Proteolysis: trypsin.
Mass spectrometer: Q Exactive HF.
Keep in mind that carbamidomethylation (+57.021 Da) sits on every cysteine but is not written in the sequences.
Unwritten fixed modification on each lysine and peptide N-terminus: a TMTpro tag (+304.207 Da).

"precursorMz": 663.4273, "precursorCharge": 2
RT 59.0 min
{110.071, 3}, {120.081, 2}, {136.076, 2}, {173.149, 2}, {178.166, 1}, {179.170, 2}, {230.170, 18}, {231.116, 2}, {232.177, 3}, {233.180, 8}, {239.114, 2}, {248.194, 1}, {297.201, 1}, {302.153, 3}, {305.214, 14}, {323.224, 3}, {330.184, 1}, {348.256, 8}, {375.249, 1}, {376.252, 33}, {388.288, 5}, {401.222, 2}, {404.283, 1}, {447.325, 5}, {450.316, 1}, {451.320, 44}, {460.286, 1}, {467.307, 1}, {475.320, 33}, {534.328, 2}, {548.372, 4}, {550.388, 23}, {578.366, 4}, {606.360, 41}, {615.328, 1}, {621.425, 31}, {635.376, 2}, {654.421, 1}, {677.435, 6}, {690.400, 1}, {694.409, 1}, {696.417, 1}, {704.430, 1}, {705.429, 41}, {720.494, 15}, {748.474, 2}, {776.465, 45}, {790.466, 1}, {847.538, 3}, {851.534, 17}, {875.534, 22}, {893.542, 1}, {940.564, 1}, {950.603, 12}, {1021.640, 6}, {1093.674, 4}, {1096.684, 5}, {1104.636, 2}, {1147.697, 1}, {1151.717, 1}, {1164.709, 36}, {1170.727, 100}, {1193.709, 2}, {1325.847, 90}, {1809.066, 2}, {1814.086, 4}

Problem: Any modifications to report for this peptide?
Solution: None.

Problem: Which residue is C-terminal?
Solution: Residue: lysine (K).

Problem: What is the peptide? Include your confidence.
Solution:
* AVMVAVK	0.99

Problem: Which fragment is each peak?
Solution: 451.320 -> y1, 550.388 -> y2, 621.425 -> y3, 720.494 -> y4, 851.534 -> y5, 950.603 -> y6, 376.252 -> b1, 475.320 -> b2, 606.360 -> b3, 705.429 -> b4, 776.465 -> b5, 875.534 -> b6, 348.256 -> a1, 447.325 -> a2, 578.366 -> a3, 677.435 -> a4, 748.474 -> a5, 847.538 -> a6, 654.421 -> precursor-H2O(2+), 1325.847 -> precursor, 231.116 -> internal-VM, 302.153 -> internal-MVA, 330.184 -> internal-VMV, 401.222 -> internal-VMVA, 305.214 -> intact tag

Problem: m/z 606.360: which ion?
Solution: m/z 606.360 corresponds to b3, i.e. the first 3 residues (AVM), charge 1+.

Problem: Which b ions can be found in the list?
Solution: b1, b2, b3, b4, b5 and b6.

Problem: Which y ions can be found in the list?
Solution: y1, y2, y3, y4, y5 and y6.